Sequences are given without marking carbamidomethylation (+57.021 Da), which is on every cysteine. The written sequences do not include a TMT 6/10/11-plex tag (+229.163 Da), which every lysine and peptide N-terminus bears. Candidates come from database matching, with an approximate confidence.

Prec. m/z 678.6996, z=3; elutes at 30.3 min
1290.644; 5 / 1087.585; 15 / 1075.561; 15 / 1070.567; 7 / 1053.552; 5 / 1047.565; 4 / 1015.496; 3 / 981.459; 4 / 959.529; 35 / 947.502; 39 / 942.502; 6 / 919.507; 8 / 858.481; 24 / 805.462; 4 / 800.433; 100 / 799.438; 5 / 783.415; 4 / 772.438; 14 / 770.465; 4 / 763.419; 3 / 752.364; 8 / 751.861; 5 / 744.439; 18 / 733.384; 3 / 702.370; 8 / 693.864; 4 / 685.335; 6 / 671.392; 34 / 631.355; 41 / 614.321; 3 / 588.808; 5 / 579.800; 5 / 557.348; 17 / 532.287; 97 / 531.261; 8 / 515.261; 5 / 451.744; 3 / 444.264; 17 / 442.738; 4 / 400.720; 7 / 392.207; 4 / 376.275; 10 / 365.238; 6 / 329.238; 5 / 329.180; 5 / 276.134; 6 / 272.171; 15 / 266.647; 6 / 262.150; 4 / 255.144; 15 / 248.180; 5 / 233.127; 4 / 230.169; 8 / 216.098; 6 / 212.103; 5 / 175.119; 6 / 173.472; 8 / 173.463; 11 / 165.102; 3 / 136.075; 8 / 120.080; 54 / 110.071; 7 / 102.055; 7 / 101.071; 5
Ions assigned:
b5 800.433
y4 532.287
immonium F 120.080
y5 631.355
b6 947.502
y8 959.529
b4 671.392
y7 858.481
y6 744.439
b3 557.348
b2 444.264
y9 1087.585
b7 1075.561
y2 272.171
y2-NH3 255.144
a5 772.438
intact tag 230.169
immonium Y 136.075
a6 919.507
y9-NH3 1070.567
immonium E 102.055
internal-FQ 276.134
y8-NH3 942.502
internal-TN 216.098
y1 175.119
y4++ 266.647
immonium Q 101.071
b1 329.238
internal-TNL 329.180
b9 1290.644
y4-NH3 515.261
a7 1047.565
Ranking:
#1 VDLNEFQTNLVPYPR (99%)
Modifications: only the fixed ones; Chemical formula: C90[13C]4H145N22[15N]O27; Theoretical neutral mass: 2033.0785 Da; Explained intensity: 79%; Bond coverage: 13 of 14; Precursor neutral mass: 2033.077 Da; Order taken from the database: P12-Y13

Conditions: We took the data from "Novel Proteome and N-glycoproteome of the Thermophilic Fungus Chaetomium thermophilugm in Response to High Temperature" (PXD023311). The specimen is from Thermochaetoides thermophila. Sample conditions: strain: CGMCC 3.17990; material: mycelium; medium: CCM medium; time: 3 days growth; temperature: 30, 50 and 55 °C mixed in one TMT set; fraction: 11. Digestion was done with trypsin. For these measurements the instrument was Q Exactive Plus and fragmentation was done by HCD.